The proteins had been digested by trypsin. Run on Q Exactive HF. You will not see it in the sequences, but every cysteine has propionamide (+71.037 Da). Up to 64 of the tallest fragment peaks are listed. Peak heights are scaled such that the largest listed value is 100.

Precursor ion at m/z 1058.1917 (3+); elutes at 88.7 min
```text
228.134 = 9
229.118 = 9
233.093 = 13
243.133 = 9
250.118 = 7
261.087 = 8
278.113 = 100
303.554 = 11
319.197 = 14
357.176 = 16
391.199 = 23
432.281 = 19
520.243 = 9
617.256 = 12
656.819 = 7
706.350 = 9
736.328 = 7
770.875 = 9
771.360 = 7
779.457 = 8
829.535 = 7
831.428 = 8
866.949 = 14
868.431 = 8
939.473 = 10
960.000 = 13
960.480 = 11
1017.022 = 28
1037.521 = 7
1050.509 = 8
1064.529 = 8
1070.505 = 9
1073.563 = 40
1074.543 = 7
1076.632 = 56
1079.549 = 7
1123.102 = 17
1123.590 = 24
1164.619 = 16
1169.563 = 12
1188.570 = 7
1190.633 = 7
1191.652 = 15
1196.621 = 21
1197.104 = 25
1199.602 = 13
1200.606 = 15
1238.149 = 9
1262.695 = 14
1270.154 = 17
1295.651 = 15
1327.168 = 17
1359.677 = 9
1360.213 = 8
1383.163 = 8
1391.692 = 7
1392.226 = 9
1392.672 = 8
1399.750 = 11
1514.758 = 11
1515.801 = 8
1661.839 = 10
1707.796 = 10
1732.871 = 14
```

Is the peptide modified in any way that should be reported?
Yes - oxidation on M7.

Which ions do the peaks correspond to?
- 319.197: y3 +TAK
- 432.281: y4 +L
- 779.457: y7 +FTV
- 1076.632: y10 +PSI
- 1191.652: y11 +D
- 1262.695: y12 +A
- 1399.750: y13 +H
- 1661.839: y15 +FD
- 831.428: y15^2
- 1732.871: y16 +A
- 866.949: y16^2
- 960.000: y18^2 +SV
- 1017.022: y19^2 +N
- 1073.563: y20^2 +I
- 1123.102: y21^2 +V
- 1196.621: y22^2 +M(+15.99)
- 1270.154: y23^2 +F
- 1327.168: y24^2 +N
- 1391.692: y25^2 +E
- 278.113: b2 +YN
- 391.199: b3 +L
- 520.243: b4 +E
- 1164.619: y22-64^2
- 1238.149: y23-64^2
- 1383.163: y25-17^2
- 261.087: b2-17
- 617.256: b5-17
- 1188.570: b21-18^2
- 250.118: a2
- 228.134: int NL
- 243.133: int LE
- 357.176: int NLE

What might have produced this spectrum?
YNLENFM(+15.99)VINSVAFDHADPSIFTVLTAK
Chance of being right: 99%

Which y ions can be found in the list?
y3, y4, y7, y10, y11, y12, y13, y15, y16, y18, y19, y20, y21, y22, y23, y24 and y25.

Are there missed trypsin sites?
None were missed.

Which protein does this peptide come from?
Homogentisate 1,2-dioxygenase (HGD, A0A3Q1N7G4), residues 344 to 371.

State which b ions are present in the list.
b2, b3 and b4.